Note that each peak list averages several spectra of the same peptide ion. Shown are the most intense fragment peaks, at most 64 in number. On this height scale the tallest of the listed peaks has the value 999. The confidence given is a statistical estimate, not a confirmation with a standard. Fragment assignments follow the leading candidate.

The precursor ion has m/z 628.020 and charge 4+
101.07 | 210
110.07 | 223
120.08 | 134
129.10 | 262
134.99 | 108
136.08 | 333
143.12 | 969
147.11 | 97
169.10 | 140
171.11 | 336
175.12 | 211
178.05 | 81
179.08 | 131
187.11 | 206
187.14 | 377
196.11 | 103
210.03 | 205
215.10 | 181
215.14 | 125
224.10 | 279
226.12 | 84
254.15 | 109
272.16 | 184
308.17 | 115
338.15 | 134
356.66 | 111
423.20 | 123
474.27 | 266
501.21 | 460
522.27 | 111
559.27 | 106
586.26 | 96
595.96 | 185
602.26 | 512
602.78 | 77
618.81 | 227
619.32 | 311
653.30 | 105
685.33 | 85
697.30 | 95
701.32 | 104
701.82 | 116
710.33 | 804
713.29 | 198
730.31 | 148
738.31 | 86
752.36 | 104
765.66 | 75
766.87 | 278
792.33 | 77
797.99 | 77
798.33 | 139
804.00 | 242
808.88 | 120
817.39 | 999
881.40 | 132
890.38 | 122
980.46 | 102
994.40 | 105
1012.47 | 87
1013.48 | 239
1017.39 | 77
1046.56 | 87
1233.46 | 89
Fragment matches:
  101.07 imm Q
  110.07 imm H
  120.08 imm F
  136.08 imm Y
  175.12 y1
  187.11 a2
  215.10 b2
  308.17 int GLH
  338.15 y2
  356.66 y5-18^2+
  423.20 int DGLH
  501.21 y3
  522.27 b5
  602.26 y4
  685.33 b6
  713.29 y5-17
  730.31 y5
  738.31 y12^2+
  765.66 y19^3+
  804.00 y20^3+
  890.38 b16^2+
  994.40 y16^2+
  1017.39 y8
  1233.46 y10
Best candidate: VDGLHYFSDNKSEDGDQTYM[Dioxidation]R
Reliability: near certain
Mods: dioxidation on M20; Theoretical neutral mass: 2508.0499 Da; Cleavages seen: 12 of 20

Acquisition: The sample was obtained from Escherichia coli. Fragmentation | HCD.